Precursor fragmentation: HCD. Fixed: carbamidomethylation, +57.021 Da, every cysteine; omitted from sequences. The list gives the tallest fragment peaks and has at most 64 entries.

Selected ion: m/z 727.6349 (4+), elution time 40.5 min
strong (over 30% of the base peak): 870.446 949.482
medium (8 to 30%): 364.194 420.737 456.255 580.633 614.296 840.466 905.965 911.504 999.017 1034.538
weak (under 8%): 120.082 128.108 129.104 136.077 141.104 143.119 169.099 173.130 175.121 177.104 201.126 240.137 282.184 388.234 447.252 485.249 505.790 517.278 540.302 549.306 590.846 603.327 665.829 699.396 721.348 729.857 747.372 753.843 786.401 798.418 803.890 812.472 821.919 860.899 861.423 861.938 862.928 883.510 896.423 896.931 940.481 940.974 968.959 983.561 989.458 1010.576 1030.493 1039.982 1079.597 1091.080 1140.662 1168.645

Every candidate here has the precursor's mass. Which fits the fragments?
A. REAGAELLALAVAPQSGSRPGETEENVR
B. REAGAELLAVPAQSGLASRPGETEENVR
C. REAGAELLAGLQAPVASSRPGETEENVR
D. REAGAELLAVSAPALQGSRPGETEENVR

It's D: REAGAELLAVSAPALQGSRPGETEENVR. Matched b and y ion counts: 16 for A, 18 for B, 15 for C and 27 for D.

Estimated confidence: 99%
Interpreted peaks: 175.121 = y1 | 388.234 = y3 | 517.278 = y4 | 747.372 = y6 | 1030.493 = y9 | 665.829 = y12++ | 729.857 = y13++ | 786.401 = y14++ | 821.919 = y15++ | 870.446 = y16++ | 580.633 = y16+++ | 905.965 = y17++ | 949.482 = y18++ | 999.017 = y19++ | 1034.538 = y20++ | 1091.080 = y21++ | 485.249 = b5 | 614.296 = b6 | 364.194 = b7++ | 840.466 = b8 | 420.737 = b8++ | 911.504 = b9 | 456.255 = b9++ | 1010.576 = b10 | 505.790 = b10++ | 549.306 = b11++ | 1168.645 = b12 | 721.348 = y13-NH3++ | 861.938 = y16-NH3++ | 940.481 = y18-H2O++ | 940.974 = y18-NH3++ | 447.252 = b9-H2O++ | 1079.597 = b11-H2O | 540.302 = b11-H2O++ | 812.472 = a8 | 883.510 = a9 | 141.104 = internal AP-CO | 169.099 = internal AP | 240.137 = internal APA | 282.184 = internal PAL